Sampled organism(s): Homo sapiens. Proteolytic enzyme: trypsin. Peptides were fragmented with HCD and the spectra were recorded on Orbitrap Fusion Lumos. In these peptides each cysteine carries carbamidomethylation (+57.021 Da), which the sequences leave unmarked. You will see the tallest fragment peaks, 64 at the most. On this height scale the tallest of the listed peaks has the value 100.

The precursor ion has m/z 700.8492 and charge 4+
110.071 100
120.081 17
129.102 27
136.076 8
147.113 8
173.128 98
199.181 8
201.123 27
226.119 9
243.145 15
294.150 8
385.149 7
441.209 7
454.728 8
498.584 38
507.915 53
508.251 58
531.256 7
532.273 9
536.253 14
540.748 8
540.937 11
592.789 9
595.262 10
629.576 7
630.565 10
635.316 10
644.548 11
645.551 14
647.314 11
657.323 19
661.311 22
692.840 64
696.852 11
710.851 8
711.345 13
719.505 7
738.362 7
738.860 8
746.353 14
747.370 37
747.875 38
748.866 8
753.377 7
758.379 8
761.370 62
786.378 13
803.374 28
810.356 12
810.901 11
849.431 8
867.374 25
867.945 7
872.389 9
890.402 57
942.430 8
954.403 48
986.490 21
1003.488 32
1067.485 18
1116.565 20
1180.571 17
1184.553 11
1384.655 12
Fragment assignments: 110.071 is immonium H | 120.081 is immonium F | 129.102 is y1-H2O | 147.113 is y1 | 173.128 is a2 | 201.123 is b2 | 243.145 is int(NK) | 294.150 is y2 | 507.915 is b13+++ | 508.251 is b13+++ isotope | 531.256 is y5-CH4SO | 540.937 is b14+++ | 595.262 is y5 | 635.316 is int(PTEAHV) | 657.323 is b11++ | 692.840 is b12++ | 746.353 is y7-CH4SO | 761.370 is b13++ | 803.374 is y8-CH4SO | 810.356 is y7 | 810.901 is b14++ | 849.431 is b7 | 867.374 is y8 | 890.402 is y9-CH4SO | 954.403 is y9 | 986.490 is b8 | 1003.488 is y10-CH4SO | 1067.485 is y10 | 1116.565 is y11-CH4SO | 1180.571 is y11 | 1384.655 is b12
Sequence: TVNKVCFHPTEAHVLLSGSQD[-18.0106]GFM[+15.9949]K
Estimated confidence: 80%
Competing matches: TVNKVCFHPTEAHVLLSGS[-18.0106]QDGFM[+15.9949]K [5%]
Protein's organism: Homo sapiens